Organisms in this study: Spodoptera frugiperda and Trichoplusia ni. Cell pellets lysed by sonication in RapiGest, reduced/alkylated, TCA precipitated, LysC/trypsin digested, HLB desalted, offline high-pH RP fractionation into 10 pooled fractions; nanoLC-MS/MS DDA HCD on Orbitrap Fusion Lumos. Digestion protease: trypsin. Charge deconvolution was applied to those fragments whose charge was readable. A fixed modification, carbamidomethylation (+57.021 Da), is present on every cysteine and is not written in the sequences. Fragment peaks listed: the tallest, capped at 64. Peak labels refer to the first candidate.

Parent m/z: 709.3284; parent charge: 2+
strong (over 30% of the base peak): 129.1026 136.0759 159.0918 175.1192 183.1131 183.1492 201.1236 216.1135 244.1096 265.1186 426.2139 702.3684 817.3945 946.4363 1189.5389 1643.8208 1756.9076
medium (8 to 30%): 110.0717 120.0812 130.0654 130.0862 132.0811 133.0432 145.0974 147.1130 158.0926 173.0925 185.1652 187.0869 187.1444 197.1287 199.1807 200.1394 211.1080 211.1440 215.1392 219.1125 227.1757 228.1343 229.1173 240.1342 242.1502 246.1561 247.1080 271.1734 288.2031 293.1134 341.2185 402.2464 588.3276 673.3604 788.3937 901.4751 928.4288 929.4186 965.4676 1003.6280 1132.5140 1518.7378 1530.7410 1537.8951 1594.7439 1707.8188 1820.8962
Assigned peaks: y1 = 175.1192; y2 = 288.2031; y3 = 402.2464; y4 = 588.3276; y5 = 702.3684; y6 = 817.3945; y7 = 946.4363; y8 = 1132.5140; y9 = 1189.5389; b2 = 229.1173; y1-NH3 = 158.0926; y2-NH3 = 271.1734; y7-H2O = 928.4288; y7-NH3 = 929.4186; b2-H2O = 211.1080; a2 = 201.1236; int(NL-CO) = 200.1394; int(GW-CO) = 216.1135; int(NL) = 228.1343; int(GW) = 244.1096; imm W = 159.0918
Interpretation: EVGWEDNWNLR (very strong)
Formula: C63H88N18O20 | Intensity explained: 48% | Bonds covered: 9 of 10 | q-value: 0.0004 | Neutral mass: 1416.642 Da